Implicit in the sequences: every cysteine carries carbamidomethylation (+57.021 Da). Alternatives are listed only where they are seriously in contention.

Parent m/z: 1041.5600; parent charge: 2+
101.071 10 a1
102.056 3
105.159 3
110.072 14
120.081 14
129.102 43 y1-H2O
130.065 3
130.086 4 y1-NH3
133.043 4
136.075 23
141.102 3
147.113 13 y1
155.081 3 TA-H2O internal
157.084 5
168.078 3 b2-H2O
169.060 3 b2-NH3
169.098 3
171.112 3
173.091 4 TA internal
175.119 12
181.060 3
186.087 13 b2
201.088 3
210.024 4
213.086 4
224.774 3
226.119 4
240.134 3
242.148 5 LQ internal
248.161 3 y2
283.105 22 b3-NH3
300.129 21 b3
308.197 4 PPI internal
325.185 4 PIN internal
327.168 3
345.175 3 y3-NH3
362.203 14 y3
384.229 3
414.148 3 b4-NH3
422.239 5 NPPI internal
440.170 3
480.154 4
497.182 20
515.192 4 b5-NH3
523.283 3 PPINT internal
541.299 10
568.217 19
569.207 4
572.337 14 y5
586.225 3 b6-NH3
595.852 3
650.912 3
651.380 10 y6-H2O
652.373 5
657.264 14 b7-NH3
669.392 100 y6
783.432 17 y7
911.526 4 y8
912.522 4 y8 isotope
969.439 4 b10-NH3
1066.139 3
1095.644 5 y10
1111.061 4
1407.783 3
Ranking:
1. QGNMTAALQAALKNPPINTK via the M+1 peak (low)
2. QGNMTAALQ[Deamidated]AALKNPPINTK (very low)
From protein: Actin-related protein 2/3 complex subunit 5 (ARPC5, O15511)
Residues: 48-67
Organism: Homo sapiens
Neutral mass: 2081.105 Da (M+1 peak)

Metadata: Species of origin: Homo sapiens. Protein digestion was performed with trypsin. The experiment used HCD for fragmentation.